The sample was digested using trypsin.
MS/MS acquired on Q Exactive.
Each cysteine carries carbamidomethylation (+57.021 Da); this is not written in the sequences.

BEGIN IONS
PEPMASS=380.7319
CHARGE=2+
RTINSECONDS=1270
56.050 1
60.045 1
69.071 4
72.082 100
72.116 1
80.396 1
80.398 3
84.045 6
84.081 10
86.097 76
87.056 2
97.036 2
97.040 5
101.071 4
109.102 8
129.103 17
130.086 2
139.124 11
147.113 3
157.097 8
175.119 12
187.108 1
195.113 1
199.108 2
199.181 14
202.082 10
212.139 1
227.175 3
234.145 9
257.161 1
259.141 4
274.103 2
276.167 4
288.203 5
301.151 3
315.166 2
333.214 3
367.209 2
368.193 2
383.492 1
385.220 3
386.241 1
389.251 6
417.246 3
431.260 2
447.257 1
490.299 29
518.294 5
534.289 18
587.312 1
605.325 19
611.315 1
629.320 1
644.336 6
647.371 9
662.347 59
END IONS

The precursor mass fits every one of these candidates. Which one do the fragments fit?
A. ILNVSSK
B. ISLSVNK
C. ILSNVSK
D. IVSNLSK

ILSNVSK, labeled C. Matching b and y ions: 5 for A, 3 for B, 7 for C and 3 for D.

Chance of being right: 0.99
Matched peaks: 60.045 = imm. S, 72.082 = imm. V, 84.081 = imm. K-NH3, 86.097 = imm. L/I, 87.056 = imm. N, 129.103 = y1-H2O, 130.086 = y1-NH3, 147.113 = y1, 187.108 = int VS, 199.181 = a2, 202.082 = int SN, 227.175 = b2, 234.145 = y2, 301.151 = int SNV, 315.166 = int LSN, 333.214 = y3, 447.257 = y4, 534.289 = y5, 647.371 = y6
Probably co-isolated: VGDTLTR (2+, m/z 381.21): 157.097 = b2, 175.119 = y1, 276.167 = y2, 389.251 = y3, 490.299 = y4, 605.325 = y5, 662.347 = y6